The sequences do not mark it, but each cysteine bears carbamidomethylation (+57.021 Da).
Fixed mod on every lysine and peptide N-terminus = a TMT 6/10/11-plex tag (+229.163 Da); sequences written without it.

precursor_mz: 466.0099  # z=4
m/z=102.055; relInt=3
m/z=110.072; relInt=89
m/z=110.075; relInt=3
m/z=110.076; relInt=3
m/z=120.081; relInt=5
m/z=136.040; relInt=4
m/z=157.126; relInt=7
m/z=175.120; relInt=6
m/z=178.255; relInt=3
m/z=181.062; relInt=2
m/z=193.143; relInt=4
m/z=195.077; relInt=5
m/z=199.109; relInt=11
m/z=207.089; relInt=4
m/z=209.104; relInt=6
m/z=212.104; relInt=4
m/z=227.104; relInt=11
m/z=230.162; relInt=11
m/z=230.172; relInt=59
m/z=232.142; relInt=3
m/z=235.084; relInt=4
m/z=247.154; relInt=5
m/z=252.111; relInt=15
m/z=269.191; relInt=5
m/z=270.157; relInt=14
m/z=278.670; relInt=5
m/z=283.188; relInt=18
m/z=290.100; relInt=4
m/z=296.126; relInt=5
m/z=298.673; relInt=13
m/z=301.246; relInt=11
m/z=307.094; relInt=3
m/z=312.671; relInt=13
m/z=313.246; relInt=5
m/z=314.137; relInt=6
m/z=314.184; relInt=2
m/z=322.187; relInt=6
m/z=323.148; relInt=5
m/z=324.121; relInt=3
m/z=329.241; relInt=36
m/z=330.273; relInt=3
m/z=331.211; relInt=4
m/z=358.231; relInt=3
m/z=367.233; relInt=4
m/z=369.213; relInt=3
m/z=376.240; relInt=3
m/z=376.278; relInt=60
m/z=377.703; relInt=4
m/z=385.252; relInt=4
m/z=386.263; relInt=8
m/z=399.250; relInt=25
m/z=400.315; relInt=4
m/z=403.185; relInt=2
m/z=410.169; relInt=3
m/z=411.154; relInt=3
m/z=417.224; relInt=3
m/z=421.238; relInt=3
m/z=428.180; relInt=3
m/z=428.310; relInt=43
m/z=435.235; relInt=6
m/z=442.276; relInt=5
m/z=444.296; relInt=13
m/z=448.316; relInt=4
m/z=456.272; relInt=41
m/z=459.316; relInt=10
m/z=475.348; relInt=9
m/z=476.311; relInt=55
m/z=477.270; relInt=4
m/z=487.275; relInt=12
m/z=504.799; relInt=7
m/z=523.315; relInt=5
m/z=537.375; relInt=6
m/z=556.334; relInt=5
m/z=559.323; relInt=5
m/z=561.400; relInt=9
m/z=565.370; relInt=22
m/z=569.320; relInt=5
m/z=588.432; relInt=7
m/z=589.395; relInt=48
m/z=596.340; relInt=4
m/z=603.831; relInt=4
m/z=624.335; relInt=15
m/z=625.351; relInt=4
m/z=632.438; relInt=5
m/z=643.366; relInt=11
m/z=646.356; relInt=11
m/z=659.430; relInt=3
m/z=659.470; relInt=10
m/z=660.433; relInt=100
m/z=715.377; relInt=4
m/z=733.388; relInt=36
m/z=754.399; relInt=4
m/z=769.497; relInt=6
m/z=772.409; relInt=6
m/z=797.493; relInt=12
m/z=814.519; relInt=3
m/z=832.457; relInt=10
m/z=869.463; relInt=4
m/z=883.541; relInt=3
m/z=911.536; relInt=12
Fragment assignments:
* 376.278 = y1 +K
* 523.315 = y2 +M[Oxidation]
* 329.241 = b1 +V
* 476.311 = b2 +F
* 589.395 = b3 +I
* 660.433 = b4 +A
* 797.493 = b5 +H
* 399.250 = b5(2+)
* 911.536 = b6 +N
* 456.272 = b6(2+)
* 504.799 = b7(2+) +P
* 569.320 = b8(2+) +E
* 459.316 = y2-CH4SO
* 603.831 = b9-H2O(2+)
* 301.246 = a1
* 448.316 = a2
* 561.400 = a3
* 632.438 = a4
* 769.497 = a5
* 883.541 = a6
* 199.109 = internal-PE-CO
* 209.104 = internal-AH
* 212.104 = internal-NP
* 227.104 = internal-PE
* 252.111 = internal-HN
* 296.126 = internal-PES-H2O
* 314.137 = internal-PES
* 323.148 = internal-AHN
* 428.180 = internal-NPES
* 102.055 = immonium E
* 110.072 = immonium H
* 120.081 = immonium F
* 230.172 = cleaved tag
Peptide matches:
* VFIAHNPESNM[Oxidation]K - confident
Formula: C77[13C]8H135N19[15N]2O23S | Backbone bonds with an ion: 10 of 11 | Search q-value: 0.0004 | From protein: 5-methylthioadenosine/S-adenosylhomocysteine deaminase (mtaD, B8FRL9) | Protein's organism: Desulfitobacterium hafniense | Neutral mass: 1860.010 Da
Apparently also in the isolation window: VVHVSSDIVGR/3 at m/z 466.28, with y1 175.120, y2 232.142, y3 331.211, b2 428.310, y4 444.296, y5 559.323, b3 565.370, y6 646.356, y7 733.388, y8 832.457

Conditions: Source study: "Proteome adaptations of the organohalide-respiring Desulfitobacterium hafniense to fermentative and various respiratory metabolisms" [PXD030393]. The biological source of the sample is Desulfitobacterium hafniense DCB-2. The sample: strain: DCB-2; material: cells; extract: OFF-Gel peptide fraction; fraction: 09. Digestion of the proteins employed trypsin. Peptides were fragmented with HCD and the spectra were recorded on Orbitrap Fusion Lumos.